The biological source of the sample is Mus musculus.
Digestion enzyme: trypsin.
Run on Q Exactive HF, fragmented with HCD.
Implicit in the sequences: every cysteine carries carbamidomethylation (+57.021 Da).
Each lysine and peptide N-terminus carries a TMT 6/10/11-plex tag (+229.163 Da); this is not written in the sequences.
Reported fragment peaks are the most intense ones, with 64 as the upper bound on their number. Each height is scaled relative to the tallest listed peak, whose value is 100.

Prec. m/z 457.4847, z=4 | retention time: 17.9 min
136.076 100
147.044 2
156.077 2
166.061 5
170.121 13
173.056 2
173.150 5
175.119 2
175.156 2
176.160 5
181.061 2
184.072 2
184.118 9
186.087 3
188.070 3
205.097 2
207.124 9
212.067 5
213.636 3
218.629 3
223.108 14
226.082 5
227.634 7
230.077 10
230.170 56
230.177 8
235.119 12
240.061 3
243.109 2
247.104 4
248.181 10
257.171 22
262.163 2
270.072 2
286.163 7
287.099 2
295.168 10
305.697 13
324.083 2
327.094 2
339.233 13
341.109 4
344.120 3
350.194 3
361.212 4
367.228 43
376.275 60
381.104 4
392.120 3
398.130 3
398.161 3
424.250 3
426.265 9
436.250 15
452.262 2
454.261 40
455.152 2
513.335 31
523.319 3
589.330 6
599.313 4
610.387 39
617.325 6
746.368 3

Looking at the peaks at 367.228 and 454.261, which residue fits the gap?
A difference of 87.033 is observed; it matches serine (S), residue mass 87.032.

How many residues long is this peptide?
12 residues in total.

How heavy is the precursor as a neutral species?
Neutral mass: 1825.910 Da; formula: (m/z − 1.00728) × 4.

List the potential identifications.
HSYENDGGQPHK
Estimated confidence: 0.99

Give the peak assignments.
imm(Y) at 136.076; DG internal at 173.056; b1++ at 184.118; GQ internal at 186.087; PH-CO internal at 207.124; b2-H2O++ at 218.629; b2++ at 227.634; ND internal at 230.077; intact tag at 230.170; PH internal at 235.119; GGQ internal at 243.109; y2++ at 257.171; NDG internal at 287.099; y3++ at 305.697; a1 at 339.233; NDGG internal at 344.120; y4-NH3++ at 361.212; b1 at 367.228; y1 at 376.275; a2 at 426.265; b2-H2O at 436.250; b2 at 454.261; y2 at 513.335; a3 at 589.330; b3-H2O at 599.313; y3 at 610.387; b3 at 617.325; b4 at 746.368